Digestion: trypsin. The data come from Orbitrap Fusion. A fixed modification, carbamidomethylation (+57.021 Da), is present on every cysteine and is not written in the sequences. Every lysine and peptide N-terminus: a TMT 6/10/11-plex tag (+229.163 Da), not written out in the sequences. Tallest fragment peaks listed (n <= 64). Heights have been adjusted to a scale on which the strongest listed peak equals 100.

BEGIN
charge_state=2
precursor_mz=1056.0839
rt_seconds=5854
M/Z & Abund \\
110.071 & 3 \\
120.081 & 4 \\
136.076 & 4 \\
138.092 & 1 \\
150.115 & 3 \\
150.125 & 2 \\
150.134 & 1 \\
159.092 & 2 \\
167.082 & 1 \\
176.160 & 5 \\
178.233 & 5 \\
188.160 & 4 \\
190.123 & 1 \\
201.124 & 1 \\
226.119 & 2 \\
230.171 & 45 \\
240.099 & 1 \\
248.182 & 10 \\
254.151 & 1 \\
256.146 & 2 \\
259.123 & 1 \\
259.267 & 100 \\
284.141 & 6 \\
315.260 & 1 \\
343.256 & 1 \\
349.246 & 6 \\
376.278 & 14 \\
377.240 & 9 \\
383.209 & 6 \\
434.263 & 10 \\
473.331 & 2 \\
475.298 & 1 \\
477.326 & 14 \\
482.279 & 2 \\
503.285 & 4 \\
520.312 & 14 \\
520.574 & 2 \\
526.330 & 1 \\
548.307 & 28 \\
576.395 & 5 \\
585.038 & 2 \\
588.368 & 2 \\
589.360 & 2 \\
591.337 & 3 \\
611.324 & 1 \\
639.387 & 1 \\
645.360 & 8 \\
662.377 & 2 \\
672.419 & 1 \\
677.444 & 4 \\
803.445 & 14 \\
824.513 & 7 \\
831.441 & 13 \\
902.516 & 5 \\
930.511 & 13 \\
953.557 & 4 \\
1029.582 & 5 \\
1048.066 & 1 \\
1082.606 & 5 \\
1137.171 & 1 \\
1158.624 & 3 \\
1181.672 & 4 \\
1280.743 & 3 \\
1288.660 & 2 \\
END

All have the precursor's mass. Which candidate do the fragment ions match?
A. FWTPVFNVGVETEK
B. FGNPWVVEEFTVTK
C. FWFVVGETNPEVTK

The peptide is FGNPWVVEEFTVTK (B).

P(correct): 0.99
Assigned peaks: tag ion (230.171) | b3 (548.307) | y1 (376.278) | y2 (477.326) | a3 (520.312) | a5 (803.445) | b5 (831.441) | b6 (930.511) | b2 (434.263) | b1 (377.240) | b4 (645.360) | y5 (824.513) | internal PW (284.141) | a1 (349.246) | internal PWV (383.209) | a6 (902.516) | b7 (1029.582) | y3 (576.395) | y7 (1082.606) | y4 (677.444) | y8 (1181.672) | y6 (953.557) | imm F (120.081) | b8 (1158.624) | y9 (1280.743) | y8++ (591.337) | internal PW-CO (256.146) | internal PWVV (482.279) | imm W (159.092) | internal PWVVE (611.324) | internal TV (201.124)